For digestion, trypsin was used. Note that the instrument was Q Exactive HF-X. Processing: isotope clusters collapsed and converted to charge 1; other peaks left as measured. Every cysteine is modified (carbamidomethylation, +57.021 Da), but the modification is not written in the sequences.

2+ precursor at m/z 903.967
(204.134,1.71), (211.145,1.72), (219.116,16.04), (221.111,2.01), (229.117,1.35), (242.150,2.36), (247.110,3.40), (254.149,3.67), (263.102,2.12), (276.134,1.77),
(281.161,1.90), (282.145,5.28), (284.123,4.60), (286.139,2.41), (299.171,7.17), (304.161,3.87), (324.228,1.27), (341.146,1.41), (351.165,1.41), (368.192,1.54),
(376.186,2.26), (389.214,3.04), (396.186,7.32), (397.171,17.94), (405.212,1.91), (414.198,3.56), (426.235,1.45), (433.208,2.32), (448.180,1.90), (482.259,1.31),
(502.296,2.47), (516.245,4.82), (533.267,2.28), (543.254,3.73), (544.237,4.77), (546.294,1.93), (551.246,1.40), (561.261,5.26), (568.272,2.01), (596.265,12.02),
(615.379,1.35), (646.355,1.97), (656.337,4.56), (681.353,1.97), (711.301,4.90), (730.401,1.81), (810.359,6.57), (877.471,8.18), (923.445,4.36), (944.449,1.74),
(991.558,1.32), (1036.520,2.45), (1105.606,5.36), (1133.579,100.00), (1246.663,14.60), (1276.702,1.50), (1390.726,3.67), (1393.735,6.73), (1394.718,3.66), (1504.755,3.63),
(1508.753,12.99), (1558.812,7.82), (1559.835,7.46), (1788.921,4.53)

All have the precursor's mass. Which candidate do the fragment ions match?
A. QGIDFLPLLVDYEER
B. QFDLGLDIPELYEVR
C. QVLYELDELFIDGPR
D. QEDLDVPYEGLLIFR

Choose A, QGIDFLPLLVDYEER.

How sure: secure
Peak annotations: {"internal LP": 211.15, "internal ID": 229.12, "internal DF": 263.10, "b3-H2O": 281.16, "b3-NH3": 282.15, "internal GID": 286.14, "b3": 299.17, "y2": 304.16, "internal LPL": 324.23, "internal IDF": 376.19, "b4-H2O": 396.19, "b4-NH3": 397.17, "b4": 414.20, "y3": 433.21, "a5": 533.27, "b5-H2O": 543.25, "b5-NH3": 544.24, "b5": 561.26, "y4": 596.27, "b6-H2O": 656.34, "y5": 711.30, "y6": 810.36, "y7": 923.45, "y8": 1036.52, "y9": 1133.58, "y10": 1246.66, "y11": 1393.74, "y12": 1508.75}